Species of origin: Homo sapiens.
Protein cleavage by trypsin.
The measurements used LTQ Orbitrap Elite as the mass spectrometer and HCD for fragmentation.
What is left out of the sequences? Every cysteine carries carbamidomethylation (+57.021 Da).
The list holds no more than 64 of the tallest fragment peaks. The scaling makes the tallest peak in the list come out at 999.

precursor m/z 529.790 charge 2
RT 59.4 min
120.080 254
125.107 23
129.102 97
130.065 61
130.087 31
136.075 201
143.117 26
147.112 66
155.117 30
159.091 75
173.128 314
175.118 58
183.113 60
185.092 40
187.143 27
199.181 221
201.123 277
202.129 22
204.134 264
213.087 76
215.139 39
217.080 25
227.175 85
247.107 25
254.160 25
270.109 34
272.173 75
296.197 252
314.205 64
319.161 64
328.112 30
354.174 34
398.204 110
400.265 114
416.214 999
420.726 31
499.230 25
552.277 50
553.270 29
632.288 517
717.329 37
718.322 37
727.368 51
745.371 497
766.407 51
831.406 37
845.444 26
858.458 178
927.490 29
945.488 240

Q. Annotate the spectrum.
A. 129.102 y1-H2O | 130.087 y1-NH3 | 147.112 y1 | 173.128 a2 | 183.113 b2-H2O | 185.092 internal DP-CO | 187.143 internal LT-CO | 199.181 internal IL-CO | 201.123 b2 | 202.129 b2 13C | 204.134 y2 | 213.087 internal DP | 215.139 internal LT | 217.080 internal TD | 227.175 internal IL | 270.109 internal PDG | 296.197 b3-H2O | 314.205 b3 | 319.161 y3 | 328.112 internal DPD | 398.204 y4-H2O | 416.214 y4 | 420.726 y8-H2O 2+ | 632.288 y6 | 727.368 y7-H2O | 745.371 y7 | 858.458 y8 | 945.488 y9

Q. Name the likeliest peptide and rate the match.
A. LSILTDPDGK
ID confidence: 0.99

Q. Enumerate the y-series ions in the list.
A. y1, y2, y3, y4, y6, y7, y8 and y9.